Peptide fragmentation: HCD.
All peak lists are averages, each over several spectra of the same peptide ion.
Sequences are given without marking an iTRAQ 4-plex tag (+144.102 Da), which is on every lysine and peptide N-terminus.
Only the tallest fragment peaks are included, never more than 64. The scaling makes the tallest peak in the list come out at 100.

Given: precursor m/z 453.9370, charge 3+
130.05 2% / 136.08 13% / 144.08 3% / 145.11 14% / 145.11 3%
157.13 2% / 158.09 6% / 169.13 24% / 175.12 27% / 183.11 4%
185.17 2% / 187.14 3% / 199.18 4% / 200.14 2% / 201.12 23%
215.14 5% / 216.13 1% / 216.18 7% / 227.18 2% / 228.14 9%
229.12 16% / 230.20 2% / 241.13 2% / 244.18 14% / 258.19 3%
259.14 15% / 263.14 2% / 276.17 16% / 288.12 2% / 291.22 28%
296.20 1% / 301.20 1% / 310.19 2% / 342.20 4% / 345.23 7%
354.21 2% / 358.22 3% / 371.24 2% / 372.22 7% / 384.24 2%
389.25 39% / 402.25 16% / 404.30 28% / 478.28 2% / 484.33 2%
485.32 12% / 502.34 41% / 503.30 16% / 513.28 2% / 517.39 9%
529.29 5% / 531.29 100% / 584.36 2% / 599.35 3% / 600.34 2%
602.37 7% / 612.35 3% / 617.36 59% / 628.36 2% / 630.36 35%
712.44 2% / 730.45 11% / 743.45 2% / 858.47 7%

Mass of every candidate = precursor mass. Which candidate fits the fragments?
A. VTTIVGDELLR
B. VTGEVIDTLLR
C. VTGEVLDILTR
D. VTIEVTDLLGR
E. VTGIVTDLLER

Option: C; peptide: VTGEVLDILTR.

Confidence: 99%
Peak identities: {"y1": 175.12, "y2": 276.17, "y3": 389.25, "y4": 502.34, "y5": 617.36, "y6": 730.45, "b1": 244.18, "b2": 345.23, "b3": 402.25, "b4": 531.29, "b5": 630.36, "b6": 743.45, "b7": 858.47, "y1-NH3": 158.09, "y2-NH3": 259.14, "y3-H2O": 371.24, "y3-NH3": 372.22, "y4-H2O": 484.33, "y5-H2O": 599.35, "y5-NH3": 600.34, "y6-H2O": 712.44, "b3-H2O": 384.24, "b4-H2O": 513.28, "b5-H2O": 612.35, "a1": 216.18, "a4": 503.30, "a5": 602.37, "int. LT-CO": 187.14, "int. IL-CO": 199.18, "int. EV-CO": 201.12, "int. LT": 215.14, "int. IL": 227.18, "int. EV": 229.12, "int. TGE": 288.12, "int. EVL": 342.20, "cleaved tag": 145.11}